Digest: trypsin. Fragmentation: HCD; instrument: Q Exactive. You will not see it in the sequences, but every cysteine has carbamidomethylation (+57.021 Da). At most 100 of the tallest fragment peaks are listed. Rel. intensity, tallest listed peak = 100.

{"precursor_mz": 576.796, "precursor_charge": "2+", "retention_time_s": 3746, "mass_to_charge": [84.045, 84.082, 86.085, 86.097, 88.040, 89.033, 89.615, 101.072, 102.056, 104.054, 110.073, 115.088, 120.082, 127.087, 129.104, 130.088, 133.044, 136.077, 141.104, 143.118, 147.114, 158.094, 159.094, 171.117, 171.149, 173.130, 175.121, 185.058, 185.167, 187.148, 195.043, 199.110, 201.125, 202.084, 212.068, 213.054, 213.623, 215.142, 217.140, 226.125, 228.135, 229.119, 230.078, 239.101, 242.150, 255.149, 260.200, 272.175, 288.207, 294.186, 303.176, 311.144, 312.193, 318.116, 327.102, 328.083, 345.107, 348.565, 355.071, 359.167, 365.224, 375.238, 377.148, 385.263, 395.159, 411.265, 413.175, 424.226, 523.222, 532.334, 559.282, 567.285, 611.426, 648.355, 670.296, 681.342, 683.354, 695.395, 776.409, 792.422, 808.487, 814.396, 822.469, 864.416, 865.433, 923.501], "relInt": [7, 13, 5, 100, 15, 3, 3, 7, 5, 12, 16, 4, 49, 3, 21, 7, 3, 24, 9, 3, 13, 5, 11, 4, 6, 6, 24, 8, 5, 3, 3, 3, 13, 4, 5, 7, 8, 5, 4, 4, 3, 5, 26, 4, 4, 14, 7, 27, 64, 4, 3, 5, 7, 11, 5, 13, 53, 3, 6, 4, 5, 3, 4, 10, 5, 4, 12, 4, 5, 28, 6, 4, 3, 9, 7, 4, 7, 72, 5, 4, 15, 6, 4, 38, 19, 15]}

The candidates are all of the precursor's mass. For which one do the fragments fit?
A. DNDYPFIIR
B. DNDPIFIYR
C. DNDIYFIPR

C, which is DNDIYFIPR.

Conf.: very high
Assigned peaks: [(86.097, "imm. L/I"), (695.395, "y5"), (345.107, "b3"), (120.082, "imm. F"), (532.334, "y4"), (272.175, "y2"), (230.078, "b2"), (136.077, "imm. Y"), (175.121, "y1"), (923.501, "y7"), (808.487, "y6"), (88.040, "a1"), (255.149, "y2-17"), (201.125, "int. DI-28"), (328.083, "b3-17"), (385.263, "y3"), (213.054, "b2-17"), (327.102, "b3-18"), (311.144, "int. YF"), (212.068, "b2-18"), (158.094, "y1-17"), (229.119, "int. DI"), (202.084, "a2"), (424.226, "int. IYF")]